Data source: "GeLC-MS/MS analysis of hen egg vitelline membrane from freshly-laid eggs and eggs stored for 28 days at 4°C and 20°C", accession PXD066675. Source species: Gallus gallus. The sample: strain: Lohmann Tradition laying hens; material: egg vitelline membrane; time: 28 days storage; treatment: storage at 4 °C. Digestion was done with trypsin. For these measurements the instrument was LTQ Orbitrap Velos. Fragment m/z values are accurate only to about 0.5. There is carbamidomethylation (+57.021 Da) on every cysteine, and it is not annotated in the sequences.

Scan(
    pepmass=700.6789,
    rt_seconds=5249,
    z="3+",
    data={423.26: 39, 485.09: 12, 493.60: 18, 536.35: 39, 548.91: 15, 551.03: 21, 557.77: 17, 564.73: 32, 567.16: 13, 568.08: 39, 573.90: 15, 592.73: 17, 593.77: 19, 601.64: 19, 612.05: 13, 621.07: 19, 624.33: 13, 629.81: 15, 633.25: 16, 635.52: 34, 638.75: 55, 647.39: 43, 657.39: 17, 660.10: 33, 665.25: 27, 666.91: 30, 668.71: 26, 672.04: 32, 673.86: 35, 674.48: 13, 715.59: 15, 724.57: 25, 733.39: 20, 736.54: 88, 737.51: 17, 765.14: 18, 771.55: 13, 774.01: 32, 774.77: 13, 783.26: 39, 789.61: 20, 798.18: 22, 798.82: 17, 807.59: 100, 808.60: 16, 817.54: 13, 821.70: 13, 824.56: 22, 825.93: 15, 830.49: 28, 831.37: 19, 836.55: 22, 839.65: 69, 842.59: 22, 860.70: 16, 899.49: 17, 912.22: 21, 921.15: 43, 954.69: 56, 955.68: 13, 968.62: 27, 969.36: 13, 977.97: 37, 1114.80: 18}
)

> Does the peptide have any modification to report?
No, none to report.

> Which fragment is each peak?
| m/z | ion |
|---|---|
| 423.26 | y3 |
| 536.35 | y4 |
| 635.52 | y5 |
| 736.54 | y6 |
| 807.59 | y7 |
| 954.69 | y8 |
| 1114.80 | y9 |
| 601.64 | y10^2 |
| 629.81 | y11^2 |
| 657.39 | b6 |
| 899.49 | b9 |
| 573.90 | b11^2 |
| 647.39 | b12^2 |
| 733.39 | b14^2 |
| 783.26 | b15^2 |
| 839.65 | b16^2 |
| 921.15 | b17^2 |
| 673.86 | b13-H2O^2 |
| 724.57 | b14-H2O^2 |
| 830.49 | b16-H2O^2 |
| 737.51 | y6 iso1 |
| 808.60 | y7 iso1 |
| 955.68 | y8 iso1 |

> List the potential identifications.
1. GYIHGENAGSCFATVLYLK (0.99)

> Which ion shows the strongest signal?
The peak at m/z 807.59 is assigned to y7, which represents the last 7 residues (ATVLYLK), charge 1+.

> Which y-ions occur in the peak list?
y3, y4, y5, y6, y7, y8, y9, y10 and y11.

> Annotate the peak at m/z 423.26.
Assignment for m/z 423.26: y3, i.e. the last 3 residues (YLK), charge 1+.

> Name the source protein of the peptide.
Ovocalyxin-32 (Q90YI1), residues 95 to 113; number of other genes with the same peptide: 2.